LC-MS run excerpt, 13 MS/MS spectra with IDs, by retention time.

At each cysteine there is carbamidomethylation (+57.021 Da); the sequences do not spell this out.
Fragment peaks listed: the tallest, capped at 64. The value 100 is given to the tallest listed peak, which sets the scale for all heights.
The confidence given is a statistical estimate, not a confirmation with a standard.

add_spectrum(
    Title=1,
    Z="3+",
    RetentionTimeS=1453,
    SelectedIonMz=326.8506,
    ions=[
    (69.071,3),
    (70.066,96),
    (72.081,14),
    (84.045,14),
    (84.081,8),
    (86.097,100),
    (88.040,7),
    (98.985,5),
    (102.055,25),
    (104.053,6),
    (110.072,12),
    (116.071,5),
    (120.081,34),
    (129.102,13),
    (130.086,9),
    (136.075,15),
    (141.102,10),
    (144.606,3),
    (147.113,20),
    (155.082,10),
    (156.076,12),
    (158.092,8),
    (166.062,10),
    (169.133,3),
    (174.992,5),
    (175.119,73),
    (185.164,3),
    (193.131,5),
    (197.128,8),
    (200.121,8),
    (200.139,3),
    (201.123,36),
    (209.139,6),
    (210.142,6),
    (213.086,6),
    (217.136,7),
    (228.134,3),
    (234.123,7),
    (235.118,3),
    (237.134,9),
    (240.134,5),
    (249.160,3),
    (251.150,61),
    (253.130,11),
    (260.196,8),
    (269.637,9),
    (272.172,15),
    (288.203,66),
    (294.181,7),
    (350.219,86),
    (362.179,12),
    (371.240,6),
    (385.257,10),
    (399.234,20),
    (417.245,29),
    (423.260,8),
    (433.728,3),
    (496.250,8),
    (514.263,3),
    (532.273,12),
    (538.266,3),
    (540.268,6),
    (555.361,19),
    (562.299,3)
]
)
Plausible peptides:
* IHVPDELR (99%)
Theoretical neutral mass: 977.5294 Da
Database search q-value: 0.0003
From protein: cAMP-dependent protein kinase type II regulatory subunit (PSYICH_LOCUS11074, A0A9P0D4J9)
Residues: 10-17
Ions assigned: [(70.066, "imm P"), (72.081, "imm V"), (84.045, "imm E-H2O"), (86.097, "imm L/I"), (88.040, "imm D"), (102.055, "imm E"), (110.072, "imm H"), (144.606, "y2++"), (158.092, "y1-NH3+"), (169.133, "int. VP-CO"), (175.119, "y1+"), (197.128, "int. VP"), (200.121, "y3-H2O++"), (209.139, "int. HV-CO"), (213.086, "int. PD"), (237.134, "int. HV"), (251.150, "b2+"), (288.203, "y2+"), (350.219, "b3+"), (399.234, "y3-H2O+"), (417.245, "y3+"), (514.263, "y4-H2O+"), (532.273, "y4+"), (562.299, "b5+")]

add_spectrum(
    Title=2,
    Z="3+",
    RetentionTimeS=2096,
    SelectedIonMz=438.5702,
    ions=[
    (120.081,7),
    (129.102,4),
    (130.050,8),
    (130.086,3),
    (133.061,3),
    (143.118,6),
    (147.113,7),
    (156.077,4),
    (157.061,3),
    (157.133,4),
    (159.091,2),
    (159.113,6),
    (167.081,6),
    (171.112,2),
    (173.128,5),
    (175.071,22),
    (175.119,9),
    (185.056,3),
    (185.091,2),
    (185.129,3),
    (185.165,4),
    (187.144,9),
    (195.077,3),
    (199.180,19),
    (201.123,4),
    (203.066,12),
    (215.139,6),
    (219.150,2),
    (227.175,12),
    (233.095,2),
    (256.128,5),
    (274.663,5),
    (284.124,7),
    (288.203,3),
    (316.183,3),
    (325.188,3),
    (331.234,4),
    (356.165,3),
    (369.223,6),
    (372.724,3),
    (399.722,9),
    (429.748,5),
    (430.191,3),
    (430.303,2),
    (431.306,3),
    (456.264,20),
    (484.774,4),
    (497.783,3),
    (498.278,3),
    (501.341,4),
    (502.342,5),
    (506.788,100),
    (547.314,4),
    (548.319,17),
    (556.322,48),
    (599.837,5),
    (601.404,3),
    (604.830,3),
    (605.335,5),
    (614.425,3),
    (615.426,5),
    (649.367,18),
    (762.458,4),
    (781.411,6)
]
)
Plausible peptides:
* DSVTLSWRPPR (99%)
Theoretical neutral mass: 1312.6888 Da
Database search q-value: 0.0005
From protein: non-specific serine/threonine protein kinase (PSYICH_LOCUS4557, A0A9P0CR31)
Residues: 6430-6440
Ions assigned: [(159.091, "imm W"), (173.128, "int. VT-CO"), (175.071, "a2+"), (175.119, "y1+"), (185.056, "b2-H2O+"), (187.144, "int. TL-CO"), (201.123, "int. VT"), (203.066, "b2+"), (215.139, "int. TL"), (284.124, "b3-H2O+"), (369.223, "y3+"), (399.722, "y6++"), (456.264, "y7++"), (497.783, "y8-H2O++"), (498.278, "y8-NH3++"), (506.788, "y8++"), (547.314, "y9-H2O++"), (556.322, "y9++"), (599.837, "y10++"), (781.411, "y6-NH3+")]
Likely interfering peptide: EMLAVAIK/2 at m/z 437.76, with y1+ 147.113, y3+ 331.234, y4+ 430.303, y5+ 501.341, y6+ 614.425

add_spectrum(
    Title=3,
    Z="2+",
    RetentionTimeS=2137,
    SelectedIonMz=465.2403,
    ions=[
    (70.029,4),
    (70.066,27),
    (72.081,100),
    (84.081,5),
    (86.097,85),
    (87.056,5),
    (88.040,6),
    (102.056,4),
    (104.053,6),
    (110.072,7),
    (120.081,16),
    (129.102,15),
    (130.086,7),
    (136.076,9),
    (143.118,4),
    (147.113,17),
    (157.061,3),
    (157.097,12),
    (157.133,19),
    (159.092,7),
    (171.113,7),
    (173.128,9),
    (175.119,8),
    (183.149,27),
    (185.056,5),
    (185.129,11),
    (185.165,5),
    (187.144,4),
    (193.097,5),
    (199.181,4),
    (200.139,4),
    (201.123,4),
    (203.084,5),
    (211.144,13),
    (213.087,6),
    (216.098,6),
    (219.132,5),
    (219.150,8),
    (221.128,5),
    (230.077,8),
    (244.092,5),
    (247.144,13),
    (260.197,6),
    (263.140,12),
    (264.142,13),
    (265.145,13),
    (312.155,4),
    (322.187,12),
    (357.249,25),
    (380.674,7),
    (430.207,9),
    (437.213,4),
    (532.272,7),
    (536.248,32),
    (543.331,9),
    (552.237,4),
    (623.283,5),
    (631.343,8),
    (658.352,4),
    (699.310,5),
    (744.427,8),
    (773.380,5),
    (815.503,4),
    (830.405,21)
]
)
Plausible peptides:
* VGDDWPLK (99%)
Theoretical neutral mass: 928.4654 Da
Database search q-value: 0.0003
From protein: glycerol kinase (PSYICH_LOCUS2787, A0A9P0CCL2)
Residues: 241-248
Ions assigned: [(70.066, "imm P"), (72.081, "imm V"), (84.081, "imm K-NH3"), (86.097, "imm L/I"), (88.040, "imm D"), (129.102, "a2+"), (130.086, "y1-NH3+"), (147.113, "y1+"), (157.097, "b2+"), (159.092, "imm W"), (183.149, "int. PL-CO"), (211.144, "int. PL"), (260.197, "y2+"), (357.249, "y3+"), (543.331, "y4+"), (658.352, "y5+"), (773.380, "y6+"), (830.405, "y7+")]

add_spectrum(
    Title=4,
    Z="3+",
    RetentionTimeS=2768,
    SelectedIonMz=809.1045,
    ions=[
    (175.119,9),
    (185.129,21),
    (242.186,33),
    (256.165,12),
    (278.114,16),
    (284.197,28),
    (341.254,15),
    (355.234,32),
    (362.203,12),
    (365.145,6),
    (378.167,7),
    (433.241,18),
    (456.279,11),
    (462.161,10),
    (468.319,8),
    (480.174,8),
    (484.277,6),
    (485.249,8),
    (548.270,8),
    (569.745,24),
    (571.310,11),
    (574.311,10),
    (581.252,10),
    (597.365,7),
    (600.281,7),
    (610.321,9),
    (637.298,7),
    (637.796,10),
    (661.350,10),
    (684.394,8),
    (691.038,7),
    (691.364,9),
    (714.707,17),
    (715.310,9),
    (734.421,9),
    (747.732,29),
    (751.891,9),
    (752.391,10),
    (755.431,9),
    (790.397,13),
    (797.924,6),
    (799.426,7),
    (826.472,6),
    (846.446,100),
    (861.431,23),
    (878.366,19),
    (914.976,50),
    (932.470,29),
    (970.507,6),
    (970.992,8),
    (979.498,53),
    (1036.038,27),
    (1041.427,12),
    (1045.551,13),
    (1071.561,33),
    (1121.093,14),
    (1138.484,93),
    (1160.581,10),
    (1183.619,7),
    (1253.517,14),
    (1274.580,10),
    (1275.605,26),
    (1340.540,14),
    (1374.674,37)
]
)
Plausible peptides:
* AIVAIEHPGEVFVISSRPYGQR (90%)
Theoretical neutral mass: 2424.2914 Da
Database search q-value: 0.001
From protein: Small ribosomal subunit protein uS2 (PSYICH_LOCUS10625, A0A9P0GHB9)
Residues: 64-85
Ions assigned: [(175.119, "y1+"), (185.129, "b2+"), (284.197, "b3+"), (355.234, "b4+"), (468.319, "b5+"), (597.365, "b6+"), (714.707, "y19+++"), (734.421, "b7+"), (747.732, "y20+++"), (797.924, "y14++"), (846.446, "y15++"), (914.976, "y16++"), (932.470, "y8-H2O+"), (970.992, "y17-NH3++"), (979.498, "y17++"), (1036.038, "y18++"), (1045.551, "y9-H2O+"), (1071.561, "y19++"), (1121.093, "y20++")]

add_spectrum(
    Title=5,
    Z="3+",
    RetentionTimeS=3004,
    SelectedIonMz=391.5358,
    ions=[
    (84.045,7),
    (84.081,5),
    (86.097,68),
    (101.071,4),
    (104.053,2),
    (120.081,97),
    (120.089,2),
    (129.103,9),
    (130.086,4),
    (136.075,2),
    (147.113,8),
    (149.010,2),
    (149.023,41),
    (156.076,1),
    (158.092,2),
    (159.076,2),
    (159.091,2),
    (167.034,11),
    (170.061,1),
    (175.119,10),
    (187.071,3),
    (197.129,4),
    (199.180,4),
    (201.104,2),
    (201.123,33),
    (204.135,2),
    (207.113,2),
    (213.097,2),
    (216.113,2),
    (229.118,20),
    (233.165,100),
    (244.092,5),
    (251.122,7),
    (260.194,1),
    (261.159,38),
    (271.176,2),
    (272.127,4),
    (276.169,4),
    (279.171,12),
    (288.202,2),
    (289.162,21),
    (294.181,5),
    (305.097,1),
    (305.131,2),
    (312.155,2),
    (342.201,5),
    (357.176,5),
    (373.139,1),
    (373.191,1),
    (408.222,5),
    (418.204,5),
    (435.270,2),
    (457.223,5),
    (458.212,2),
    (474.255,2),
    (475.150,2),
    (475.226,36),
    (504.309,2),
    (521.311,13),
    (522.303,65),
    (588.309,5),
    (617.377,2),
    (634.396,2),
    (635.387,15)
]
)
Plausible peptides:
* DLLDQIGEGGR (99%)
Theoretical neutral mass: 1171.5833 Da
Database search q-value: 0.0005
From protein: Myosin heavy chain, muscle (PSYICH_LOCUS1747, A0A9P0CBR1)
Residues: 1508-1518
Ions assigned: [(84.045, "imm E-H2O"), (86.097, "imm L/I"), (101.071, "imm Q"), (158.092, "y1-NH3+"), (175.119, "y1+"), (201.123, "a2+"), (229.118, "b2+"), (244.092, "int. GEG"), (289.162, "y3+"), (342.201, "b3+"), (357.176, "int. LDQ"), (418.204, "y4+"), (475.226, "y5+"), (588.309, "y6+")]

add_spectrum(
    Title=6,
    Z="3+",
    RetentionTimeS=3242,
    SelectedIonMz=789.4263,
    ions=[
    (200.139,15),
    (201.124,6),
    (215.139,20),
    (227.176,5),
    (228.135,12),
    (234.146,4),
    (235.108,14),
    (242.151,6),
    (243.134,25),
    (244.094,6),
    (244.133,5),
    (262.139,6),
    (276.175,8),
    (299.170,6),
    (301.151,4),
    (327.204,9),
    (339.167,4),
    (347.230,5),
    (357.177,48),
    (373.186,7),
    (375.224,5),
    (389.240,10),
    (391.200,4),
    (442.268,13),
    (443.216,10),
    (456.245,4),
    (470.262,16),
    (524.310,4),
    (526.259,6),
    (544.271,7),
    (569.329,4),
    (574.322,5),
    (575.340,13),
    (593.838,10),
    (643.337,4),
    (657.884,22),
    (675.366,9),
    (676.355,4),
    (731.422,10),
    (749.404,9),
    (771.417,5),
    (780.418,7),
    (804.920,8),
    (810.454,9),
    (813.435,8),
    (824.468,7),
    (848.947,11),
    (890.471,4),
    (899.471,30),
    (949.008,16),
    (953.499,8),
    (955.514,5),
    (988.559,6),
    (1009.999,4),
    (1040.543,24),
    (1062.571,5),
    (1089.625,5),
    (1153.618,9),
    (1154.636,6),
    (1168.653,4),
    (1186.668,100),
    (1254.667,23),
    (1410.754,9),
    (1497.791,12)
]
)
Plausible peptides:
* LENLVTAQSGVTLSEANHILEK (99%)
Theoretical neutral mass: 2365.2489 Da
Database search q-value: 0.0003
From protein: Inosine-5'-monophosphate dehydrogenase (PSYICH_LOCUS4402, A0A9P0CPT9)
Residues: 199-220
Ions assigned: [(200.139, "int. NL-CO"), (201.124, "int. VT"), (215.139, "a2+"), (227.176, "int. IL"), (228.135, "int. NL"), (243.134, "b2+"), (244.094, "int. EN"), (301.151, "int. TAQ"), (327.204, "int. NLV"), (339.167, "b3-H2O+"), (357.177, "b3+"), (389.240, "y3+"), (442.268, "a4+"), (456.245, "int. ENLV"), (470.262, "b4+"), (569.329, "b5+"), (749.404, "y14++"), (804.920, "y15-NH3++"), (813.435, "y15++"), (824.468, "y7+"), (848.947, "y16++"), (890.471, "y17-H2O++"), (899.471, "y17++"), (949.008, "y18++"), (953.499, "y8+"), (1040.543, "y9+"), (1062.571, "y20++"), (1153.618, "y10+"), (1254.667, "y11+"), (1410.754, "y13+"), (1497.791, "y14+")]
Likely interfering peptide: DFKPTSLLTAQLDK/2 at m/z 788.93, with y2+ 262.139, y3+ 375.224, b3+ 391.200, y5+ 574.322, y6+ 675.366, y11+ 1186.668

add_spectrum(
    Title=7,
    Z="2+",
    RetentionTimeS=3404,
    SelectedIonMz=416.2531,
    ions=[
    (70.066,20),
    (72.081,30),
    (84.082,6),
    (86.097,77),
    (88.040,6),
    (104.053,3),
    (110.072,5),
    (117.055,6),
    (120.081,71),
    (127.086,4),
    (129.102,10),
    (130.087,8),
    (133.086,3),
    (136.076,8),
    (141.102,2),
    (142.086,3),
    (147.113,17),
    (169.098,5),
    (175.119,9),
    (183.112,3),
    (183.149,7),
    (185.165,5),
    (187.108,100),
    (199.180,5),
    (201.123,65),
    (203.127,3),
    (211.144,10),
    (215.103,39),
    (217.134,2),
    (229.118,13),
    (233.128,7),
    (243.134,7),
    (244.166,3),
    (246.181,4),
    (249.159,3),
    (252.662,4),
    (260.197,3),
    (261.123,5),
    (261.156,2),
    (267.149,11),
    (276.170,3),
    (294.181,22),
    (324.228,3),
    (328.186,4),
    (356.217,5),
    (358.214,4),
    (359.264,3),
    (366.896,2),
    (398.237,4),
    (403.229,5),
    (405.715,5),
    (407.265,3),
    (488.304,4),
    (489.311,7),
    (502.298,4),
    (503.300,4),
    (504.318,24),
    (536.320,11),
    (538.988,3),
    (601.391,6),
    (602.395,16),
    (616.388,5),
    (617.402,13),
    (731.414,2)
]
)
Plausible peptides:
* DVLPIFK (98%)
Theoretical neutral mass: 830.4902 Da
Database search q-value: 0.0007
From protein: Glucose-methanol-choline oxidoreductase N-terminal domain-containing protein (PSYICH_LOCUS2984, A0A9P0CIF5)
Residues: 175-181
Ions assigned: [(70.066, "imm P"), (72.081, "imm V"), (84.082, "imm K-NH3"), (86.097, "imm L/I"), (88.040, "a1+"), (120.081, "imm F"), (129.102, "y1-H2O+"), (130.087, "y1-NH3+"), (147.113, "y1+"), (183.149, "int. LP-CO"), (187.108, "a2+"), (211.144, "int. LP"), (215.103, "b2+"), (252.662, "y4++"), (276.170, "y2-H2O+"), (294.181, "y2+"), (324.228, "int. LPI"), (328.186, "b3+"), (358.214, "int. PIF"), (407.265, "y3+"), (504.318, "y4+"), (617.402, "y5+")]

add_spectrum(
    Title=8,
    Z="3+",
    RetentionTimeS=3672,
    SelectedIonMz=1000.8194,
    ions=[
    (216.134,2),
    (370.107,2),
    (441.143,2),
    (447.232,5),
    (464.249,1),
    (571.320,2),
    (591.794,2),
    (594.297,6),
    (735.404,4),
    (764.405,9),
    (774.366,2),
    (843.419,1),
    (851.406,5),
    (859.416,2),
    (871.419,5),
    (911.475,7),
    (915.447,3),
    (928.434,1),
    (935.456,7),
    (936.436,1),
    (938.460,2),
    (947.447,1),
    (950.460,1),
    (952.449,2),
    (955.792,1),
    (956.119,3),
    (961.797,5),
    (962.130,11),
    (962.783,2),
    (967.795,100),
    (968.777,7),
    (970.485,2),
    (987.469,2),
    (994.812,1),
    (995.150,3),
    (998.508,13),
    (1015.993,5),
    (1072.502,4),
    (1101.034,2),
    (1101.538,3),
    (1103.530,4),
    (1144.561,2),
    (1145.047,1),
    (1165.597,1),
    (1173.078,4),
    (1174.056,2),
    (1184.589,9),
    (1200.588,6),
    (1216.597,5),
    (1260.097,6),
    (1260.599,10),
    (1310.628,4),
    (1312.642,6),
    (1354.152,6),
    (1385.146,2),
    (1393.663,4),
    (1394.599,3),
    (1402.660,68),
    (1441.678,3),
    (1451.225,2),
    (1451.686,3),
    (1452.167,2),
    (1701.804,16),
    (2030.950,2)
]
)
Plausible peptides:
* VPPSTSSGSGIGGSKPYEQWSFGLFGGTGR (99%)
Theoretical neutral mass: 2999.4413 Da
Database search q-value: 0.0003
From protein: AAA+ ATPase domain-containing protein (PSYICH_LOCUS7359, A0A9P0CQK3)
Residues: 98-127
Ions assigned: [(216.134, "int. SK"), (447.232, "y5+"), (464.249, "b5-H2O+"), (594.297, "y6+"), (764.405, "y8+"), (851.406, "y15++"), (911.475, "y9+"), (915.447, "y16++"), (950.460, "y17-NH3++"), (967.795, "y29+++"), (970.485, "b11+"), (987.469, "y18++"), (994.812, "parent-H2O+++"), (995.150, "parent-NH3+++"), (998.508, "y10+"), (1015.993, "y19++"), (1101.034, "y21++"), (1101.538, "y21++ isotope"), (1144.561, "y22++"), (1173.078, "y23++"), (1184.589, "y11+"), (1216.597, "y24++"), (1260.097, "y25++"), (1260.599, "y25++ isotope"), (1310.628, "y26++"), (1312.642, "y12+"), (1354.152, "y27++"), (1385.146, "b28++"), (1393.663, "y28-H2O++"), (1402.660, "y28++"), (1441.678, "y13+"), (1701.804, "y15+"), (2030.950, "y19+")]

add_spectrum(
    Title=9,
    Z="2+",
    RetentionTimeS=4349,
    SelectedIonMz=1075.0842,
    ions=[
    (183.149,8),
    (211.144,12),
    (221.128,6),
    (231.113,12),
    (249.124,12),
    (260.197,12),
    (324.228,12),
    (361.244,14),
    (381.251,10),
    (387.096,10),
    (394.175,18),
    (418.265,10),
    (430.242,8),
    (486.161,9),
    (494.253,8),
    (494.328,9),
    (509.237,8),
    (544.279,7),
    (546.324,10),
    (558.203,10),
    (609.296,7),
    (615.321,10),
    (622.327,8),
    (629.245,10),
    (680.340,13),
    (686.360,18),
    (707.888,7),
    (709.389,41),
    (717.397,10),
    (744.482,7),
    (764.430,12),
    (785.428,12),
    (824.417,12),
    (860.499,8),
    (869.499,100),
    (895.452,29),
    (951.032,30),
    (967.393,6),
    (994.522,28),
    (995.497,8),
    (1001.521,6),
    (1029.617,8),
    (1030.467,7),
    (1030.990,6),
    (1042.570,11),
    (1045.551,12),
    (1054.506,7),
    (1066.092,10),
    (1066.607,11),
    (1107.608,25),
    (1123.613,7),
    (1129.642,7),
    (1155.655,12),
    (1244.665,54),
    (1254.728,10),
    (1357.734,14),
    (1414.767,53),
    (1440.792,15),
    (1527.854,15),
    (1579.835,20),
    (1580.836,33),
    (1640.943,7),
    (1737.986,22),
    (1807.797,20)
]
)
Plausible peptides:
* FTYPLLGIHLVADYGQTLK (99%)
Theoretical neutral mass: 2148.1619 Da
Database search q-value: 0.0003
From protein: Apolipophorin (PSYICH_LOCUS3168, A0A9P0CET2)
Residues: 1254-1272
Ions assigned: [(183.149, "int. PL-CO"), (211.144, "int. PL"), (221.128, "a2+"), (231.113, "b2-H2O+"), (249.124, "b2+"), (260.197, "y2+"), (324.228, "int. PLL"), (361.244, "y3+"), (381.251, "int. PLLG"), (394.175, "b3-H2O+"), (509.237, "b4+"), (546.324, "y5+"), (622.327, "b5+"), (707.888, "y13++"), (709.389, "y6+"), (717.397, "b6-H2O+"), (764.430, "y14++"), (824.417, "y7+"), (860.499, "y16-H2O++"), (869.499, "y16++"), (895.452, "y8+"), (951.032, "y17++"), (994.522, "y9+"), (1042.570, "b9+"), (1066.092, "parent-H2O++"), (1107.608, "y10+"), (1155.655, "b10+"), (1244.665, "y11+"), (1254.728, "b11+"), (1357.734, "y12+"), (1414.767, "y13+"), (1440.792, "b13+"), (1527.854, "y14+"), (1640.943, "y15+"), (1737.986, "y16+")]

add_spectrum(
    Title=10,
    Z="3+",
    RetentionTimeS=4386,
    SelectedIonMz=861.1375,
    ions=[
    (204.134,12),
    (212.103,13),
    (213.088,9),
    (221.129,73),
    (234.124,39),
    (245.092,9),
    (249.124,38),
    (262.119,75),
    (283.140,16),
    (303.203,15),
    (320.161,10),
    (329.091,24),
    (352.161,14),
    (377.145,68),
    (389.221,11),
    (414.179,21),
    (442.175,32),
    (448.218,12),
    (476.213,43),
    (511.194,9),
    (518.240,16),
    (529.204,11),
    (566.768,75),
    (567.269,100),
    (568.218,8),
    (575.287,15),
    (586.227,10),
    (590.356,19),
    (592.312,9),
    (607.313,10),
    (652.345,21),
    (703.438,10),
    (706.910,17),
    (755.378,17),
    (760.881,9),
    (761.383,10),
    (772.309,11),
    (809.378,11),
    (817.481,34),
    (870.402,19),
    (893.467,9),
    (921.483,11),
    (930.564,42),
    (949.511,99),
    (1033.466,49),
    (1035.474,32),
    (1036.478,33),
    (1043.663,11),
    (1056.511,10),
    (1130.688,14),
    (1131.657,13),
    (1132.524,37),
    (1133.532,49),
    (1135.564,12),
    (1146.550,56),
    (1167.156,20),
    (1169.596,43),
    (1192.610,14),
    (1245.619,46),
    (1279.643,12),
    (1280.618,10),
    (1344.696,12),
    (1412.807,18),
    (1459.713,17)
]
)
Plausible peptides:
* TFANSIVEHGLPNASIINISSIVGK (99%)
Theoretical neutral mass: 2580.3912 Da
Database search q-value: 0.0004
From protein: (3R)-3-hydroxyacyl-CoA dehydrogenase (PSYICH_LOCUS10831, A0A9P0D606)
Residues: 125-149
Ions assigned: [(204.134, "y2+"), (221.129, "a2+"), (249.124, "b2+"), (283.140, "int. PNA"), (303.203, "y3+"), (320.161, "b3+"), (590.356, "y6+"), (703.438, "y7+"), (706.910, "y14++"), (760.881, "b15-H2O++"), (761.383, "b15-H2O++ isotope"), (817.481, "y8+"), (930.564, "y9+"), (1056.511, "b10+"), (1130.688, "y11+"), (1167.156, "y23++"), (1169.596, "b11+"), (1412.807, "y14+")]

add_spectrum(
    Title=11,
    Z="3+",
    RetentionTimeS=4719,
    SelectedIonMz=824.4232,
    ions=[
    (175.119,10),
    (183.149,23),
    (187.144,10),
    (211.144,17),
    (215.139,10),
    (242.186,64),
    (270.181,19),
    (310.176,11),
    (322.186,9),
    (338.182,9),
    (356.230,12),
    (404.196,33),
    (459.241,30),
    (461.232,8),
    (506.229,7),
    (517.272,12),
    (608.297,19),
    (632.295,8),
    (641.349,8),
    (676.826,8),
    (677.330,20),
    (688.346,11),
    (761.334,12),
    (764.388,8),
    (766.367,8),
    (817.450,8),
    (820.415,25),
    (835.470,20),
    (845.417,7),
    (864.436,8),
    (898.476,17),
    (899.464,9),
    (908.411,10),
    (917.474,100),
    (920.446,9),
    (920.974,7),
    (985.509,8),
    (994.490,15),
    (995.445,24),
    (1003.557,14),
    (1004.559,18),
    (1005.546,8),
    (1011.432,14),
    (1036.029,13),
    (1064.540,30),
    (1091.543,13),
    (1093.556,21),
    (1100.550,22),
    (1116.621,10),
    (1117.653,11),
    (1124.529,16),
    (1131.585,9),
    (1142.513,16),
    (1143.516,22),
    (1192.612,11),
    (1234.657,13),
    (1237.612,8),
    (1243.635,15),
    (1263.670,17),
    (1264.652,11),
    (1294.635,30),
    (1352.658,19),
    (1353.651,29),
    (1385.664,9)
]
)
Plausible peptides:
* KTDETLYCLLGIFPPANIDYK (90%)
Theoretical neutral mass: 2470.2454 Da
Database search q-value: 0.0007
From protein: Titin (PSYICH_LOCUS13790, A0A9P0DB37)
Residues: 2290-2310
Ions assigned: [(310.176, "y2+"), (459.241, "y8++"), (506.229, "b8++"), (688.346, "b6+"), (820.415, "y7+"), (899.464, "y8-H2O+"), (917.474, "y8+"), (1064.540, "y9+"), (1124.529, "b9+"), (1234.657, "y11+"), (1237.612, "b10+"), (1294.635, "b11+")]

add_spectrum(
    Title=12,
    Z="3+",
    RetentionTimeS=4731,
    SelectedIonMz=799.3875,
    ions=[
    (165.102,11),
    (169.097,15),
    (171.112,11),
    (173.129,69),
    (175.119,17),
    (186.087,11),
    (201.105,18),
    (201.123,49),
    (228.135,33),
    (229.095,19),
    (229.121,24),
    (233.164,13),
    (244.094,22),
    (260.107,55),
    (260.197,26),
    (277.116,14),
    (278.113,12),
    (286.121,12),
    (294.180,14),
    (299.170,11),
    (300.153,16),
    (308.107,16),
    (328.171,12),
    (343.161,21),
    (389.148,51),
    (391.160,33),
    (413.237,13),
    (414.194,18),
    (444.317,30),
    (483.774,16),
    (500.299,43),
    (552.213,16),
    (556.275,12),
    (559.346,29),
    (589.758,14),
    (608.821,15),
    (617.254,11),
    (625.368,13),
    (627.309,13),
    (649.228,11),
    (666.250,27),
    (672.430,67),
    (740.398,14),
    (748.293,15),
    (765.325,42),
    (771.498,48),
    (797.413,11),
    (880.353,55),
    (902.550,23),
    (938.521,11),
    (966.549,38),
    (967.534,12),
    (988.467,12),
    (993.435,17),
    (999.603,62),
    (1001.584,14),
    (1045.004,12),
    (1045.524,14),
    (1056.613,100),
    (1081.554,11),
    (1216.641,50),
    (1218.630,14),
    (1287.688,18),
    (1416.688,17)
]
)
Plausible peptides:
* TVNEFIFEGYDDPMLDLLHK (90%)
Theoretical neutral mass: 2395.1406 Da
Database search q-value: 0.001
From protein: Uncharacterized protein (PSYICH_LOCUS4816, A0A9P0CSK5)
Residues: 179-198
Ions assigned: [(173.129, "a2+"), (201.123, "b2+"), (483.774, "y8++"), (625.368, "y5+"), (966.549, "y8+"), (1081.554, "y9+"), (1416.688, "y12+")]

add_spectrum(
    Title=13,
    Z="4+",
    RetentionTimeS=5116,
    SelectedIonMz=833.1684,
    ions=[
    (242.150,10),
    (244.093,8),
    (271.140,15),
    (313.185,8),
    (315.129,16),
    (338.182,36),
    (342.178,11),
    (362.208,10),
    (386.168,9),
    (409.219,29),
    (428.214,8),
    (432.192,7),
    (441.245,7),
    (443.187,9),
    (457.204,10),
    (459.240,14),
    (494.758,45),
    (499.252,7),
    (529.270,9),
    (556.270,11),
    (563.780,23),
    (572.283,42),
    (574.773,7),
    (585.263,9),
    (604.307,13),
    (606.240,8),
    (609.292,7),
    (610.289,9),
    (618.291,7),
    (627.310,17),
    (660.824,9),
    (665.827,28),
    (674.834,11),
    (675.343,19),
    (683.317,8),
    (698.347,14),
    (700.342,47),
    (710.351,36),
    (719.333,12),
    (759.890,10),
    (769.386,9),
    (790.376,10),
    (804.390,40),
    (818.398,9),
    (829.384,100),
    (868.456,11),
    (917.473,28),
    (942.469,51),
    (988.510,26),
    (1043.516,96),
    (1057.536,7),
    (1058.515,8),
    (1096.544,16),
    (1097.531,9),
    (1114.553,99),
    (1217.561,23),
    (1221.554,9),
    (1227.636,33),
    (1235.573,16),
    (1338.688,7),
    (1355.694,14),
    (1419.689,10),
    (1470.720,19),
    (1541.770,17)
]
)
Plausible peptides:
* VVYGGGAAEIACSLAVAAQADQLATLEQYAYR (99%)
Theoretical neutral mass: 3328.6398 Da
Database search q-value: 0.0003
From protein: T-complex protein 1 subunit epsilon (PSYICH_LOCUS14974, A0A9P0GH00)
Residues: 419-450
Ions assigned: [(242.150, "int. QL"), (244.093, "int. DQ"), (271.140, "int. AAQ"), (313.185, "int. QLA"), (315.129, "int. QAD"), (338.182, "y2+"), (342.178, "int. AAQA"), (362.208, "b3+"), (386.168, "int. AQAD"), (409.219, "y3+"), (428.214, "int. ADQL"), (432.192, "int. IACS"), (443.187, "int. QADQ"), (572.283, "y4+"), (604.307, "b7+"), (675.343, "b8+"), (683.317, "y5-NH3+"), (700.342, "y5+"), (804.390, "b9+"), (829.384, "y6+"), (917.473, "b10+"), (942.469, "y7+"), (988.510, "b11+"), (1043.516, "y8+"), (1096.544, "y9-H2O+"), (1097.531, "y9-NH3+"), (1114.553, "y9+"), (1217.561, "b13-H2O+"), (1227.636, "y10+"), (1235.573, "b13+"), (1355.694, "y11+"), (1419.689, "b15+"), (1470.720, "y12+"), (1541.770, "y13+")]

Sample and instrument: The sample was sourced from Psylliodes chrysocephalus. The sample: material: whole body, adult females (pool of 4). For digestion, trypsin was used. Instrument: Q Exactive; fragmentation: HCD.